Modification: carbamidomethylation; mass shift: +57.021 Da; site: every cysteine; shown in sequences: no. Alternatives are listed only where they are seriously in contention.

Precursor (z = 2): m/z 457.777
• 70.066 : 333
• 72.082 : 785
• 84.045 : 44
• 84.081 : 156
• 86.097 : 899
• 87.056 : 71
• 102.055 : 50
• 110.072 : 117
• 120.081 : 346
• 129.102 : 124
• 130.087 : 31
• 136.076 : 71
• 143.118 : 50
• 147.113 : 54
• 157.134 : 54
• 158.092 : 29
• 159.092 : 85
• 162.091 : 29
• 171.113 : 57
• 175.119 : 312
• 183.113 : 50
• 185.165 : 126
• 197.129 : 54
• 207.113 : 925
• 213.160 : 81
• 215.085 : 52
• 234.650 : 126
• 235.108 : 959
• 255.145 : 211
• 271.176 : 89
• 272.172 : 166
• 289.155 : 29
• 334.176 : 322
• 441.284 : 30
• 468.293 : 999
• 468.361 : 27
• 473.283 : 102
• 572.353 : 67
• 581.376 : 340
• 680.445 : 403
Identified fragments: 468.293 y4, 235.108 b2, 207.113 a2, 86.097 immonium L/I, 72.082 immonium V, 680.445 y6, 120.081 immonium F, 581.376 y5, 70.066 immonium P, 334.176 b3, 175.119 y1, 255.145 y2-NH3, 272.172 y2, 234.650 y4^2+, 185.165 internal VL-CO, 213.160 internal VL, 197.129 internal PV, 158.092 y1-NH3
Best match: SFVLPVPR
Certainty: very strong
PTMs: none
Molecular formula: C44H71N11O10
Explained intensity: 84%
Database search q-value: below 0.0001
Species: Myxococcus xanthus
Order not fixed by the main ion series: S1-F2, P5-V6

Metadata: organism=Myxococcus xanthus DK 1622. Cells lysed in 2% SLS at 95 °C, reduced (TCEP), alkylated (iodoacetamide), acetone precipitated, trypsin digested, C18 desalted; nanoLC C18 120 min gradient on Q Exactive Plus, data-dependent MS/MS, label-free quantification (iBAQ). Conditions of this sample: strain: DK1622 derivative. Cleavage enzyme: trypsin.